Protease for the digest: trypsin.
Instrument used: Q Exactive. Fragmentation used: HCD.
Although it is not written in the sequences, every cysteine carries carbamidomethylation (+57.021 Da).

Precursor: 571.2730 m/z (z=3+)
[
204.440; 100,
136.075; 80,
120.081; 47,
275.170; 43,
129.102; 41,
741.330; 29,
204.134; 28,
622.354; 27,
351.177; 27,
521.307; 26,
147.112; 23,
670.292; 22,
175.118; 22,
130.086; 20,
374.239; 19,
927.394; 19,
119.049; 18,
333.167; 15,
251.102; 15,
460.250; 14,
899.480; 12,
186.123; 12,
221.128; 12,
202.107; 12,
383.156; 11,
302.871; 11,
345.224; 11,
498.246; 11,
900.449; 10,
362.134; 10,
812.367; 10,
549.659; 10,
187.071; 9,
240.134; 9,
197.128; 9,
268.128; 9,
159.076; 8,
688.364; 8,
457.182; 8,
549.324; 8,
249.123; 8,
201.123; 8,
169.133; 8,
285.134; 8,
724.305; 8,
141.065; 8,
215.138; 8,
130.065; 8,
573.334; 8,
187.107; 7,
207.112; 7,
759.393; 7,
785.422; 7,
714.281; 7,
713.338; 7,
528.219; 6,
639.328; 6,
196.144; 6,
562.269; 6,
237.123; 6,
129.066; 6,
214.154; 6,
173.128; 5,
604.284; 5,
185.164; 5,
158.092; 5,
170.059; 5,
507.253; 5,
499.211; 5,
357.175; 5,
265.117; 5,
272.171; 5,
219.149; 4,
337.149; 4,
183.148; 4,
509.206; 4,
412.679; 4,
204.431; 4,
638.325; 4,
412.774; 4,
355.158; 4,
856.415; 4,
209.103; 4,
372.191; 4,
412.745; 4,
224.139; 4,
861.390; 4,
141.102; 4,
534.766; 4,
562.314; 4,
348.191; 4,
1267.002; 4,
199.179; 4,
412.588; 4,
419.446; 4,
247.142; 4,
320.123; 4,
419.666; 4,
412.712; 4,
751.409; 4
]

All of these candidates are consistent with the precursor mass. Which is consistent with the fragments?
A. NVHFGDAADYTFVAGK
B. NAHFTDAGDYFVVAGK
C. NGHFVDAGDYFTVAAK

The answer is NVHFGDAADYTFVAGK, option A.

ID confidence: 99%
Ions assigned:
147.11,y1
204.13,y2
275.17,y3
374.24,y4
521.31,y5
622.35,y6
785.42,y7
900.45,y8
351.18,b3
498.25,b4
670.29,b6
741.33,b7
812.37,b8
927.39,b9
129.10,y1-H2O
130.09,y1-NH3
187.11,y2-NH3
333.17,b3-H2O
724.31,b7-NH3
186.12,a2
713.34,a7
129.07,internal AG
159.08,internal DA-CO
187.07,internal DA
219.15,internal FV-CO
221.13,internal TF-CO
237.12,internal YT-CO
247.14,internal FV
249.12,internal TF
265.12,internal YT
285.13,internal HF
320.12,internal FGD
348.19,internal TFV
457.18,internal HFGD
120.08,immonium F
136.08,immonium Y